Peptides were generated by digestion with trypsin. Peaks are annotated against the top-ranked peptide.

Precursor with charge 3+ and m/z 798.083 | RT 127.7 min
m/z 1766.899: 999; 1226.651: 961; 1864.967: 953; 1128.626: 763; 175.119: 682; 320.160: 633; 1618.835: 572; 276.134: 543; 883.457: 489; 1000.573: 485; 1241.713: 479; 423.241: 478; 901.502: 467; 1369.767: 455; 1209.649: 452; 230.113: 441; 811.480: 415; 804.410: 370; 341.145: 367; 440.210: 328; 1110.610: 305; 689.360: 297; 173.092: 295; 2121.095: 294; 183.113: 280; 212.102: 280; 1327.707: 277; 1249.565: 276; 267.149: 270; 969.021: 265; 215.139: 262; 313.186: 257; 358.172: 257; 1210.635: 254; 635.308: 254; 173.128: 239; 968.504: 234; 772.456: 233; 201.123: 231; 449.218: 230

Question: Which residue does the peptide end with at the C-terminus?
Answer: Arginine, i.e. R.

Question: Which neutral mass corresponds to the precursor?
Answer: The m/z less the proton mass (1.00728), all multiplied by 3, is 2391.227 Da.

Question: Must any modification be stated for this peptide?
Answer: No, none.

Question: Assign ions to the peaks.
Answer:
ion	m/z
y1	175.119
y3	423.241
y5	635.308
y10	1226.651
y11	1327.707
y13	1618.835
y14(2+)	883.457
y15	1864.967
y16(2+)	968.504
y18	2121.095
b2	201.123
y10-NH3	1209.649
b2-H2O	183.113
b5-NH3	440.210
a2	173.128
int(QT-H2O)	212.102
int(QT)	230.113

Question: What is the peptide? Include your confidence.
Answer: ISANAAVFYQTPPLQRPDFTR
How sure: 0.99

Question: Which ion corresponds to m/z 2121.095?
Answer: mz=2121.095; ion=y18; description=the last 18 residues (NAAVFYQTPPLQRPDFTR), charge 1+

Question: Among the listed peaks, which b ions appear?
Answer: b2.